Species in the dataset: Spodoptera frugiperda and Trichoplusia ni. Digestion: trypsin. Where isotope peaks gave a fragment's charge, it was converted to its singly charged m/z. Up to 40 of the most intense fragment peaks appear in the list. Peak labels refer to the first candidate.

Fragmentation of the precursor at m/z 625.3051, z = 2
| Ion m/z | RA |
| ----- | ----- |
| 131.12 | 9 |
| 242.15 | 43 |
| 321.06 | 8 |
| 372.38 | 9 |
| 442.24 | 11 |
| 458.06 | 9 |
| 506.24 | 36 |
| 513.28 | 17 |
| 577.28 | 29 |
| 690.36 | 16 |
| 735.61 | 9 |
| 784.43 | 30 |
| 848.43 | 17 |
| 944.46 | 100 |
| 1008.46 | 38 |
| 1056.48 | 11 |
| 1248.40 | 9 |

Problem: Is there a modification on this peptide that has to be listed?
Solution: Yes, it has carbamidomethylation on C3 and oxidation on M10.

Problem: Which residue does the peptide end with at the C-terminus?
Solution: R, arginine.

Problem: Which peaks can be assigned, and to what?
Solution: 506.24 -> y4 | 577.28 -> y5 | 690.36 -> y6 | 848.43 -> y8 | 1008.46 -> y9 | 242.15 -> b2 | 442.24 -> y4-CH4SO | 513.28 -> y5-CH4SO | 784.43 -> y8-CH4SO | 944.46 -> y9-CH4SO

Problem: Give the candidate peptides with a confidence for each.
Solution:
  IQC[Carbamidomethyl]GTLAPSM[Oxidation]R | 0.99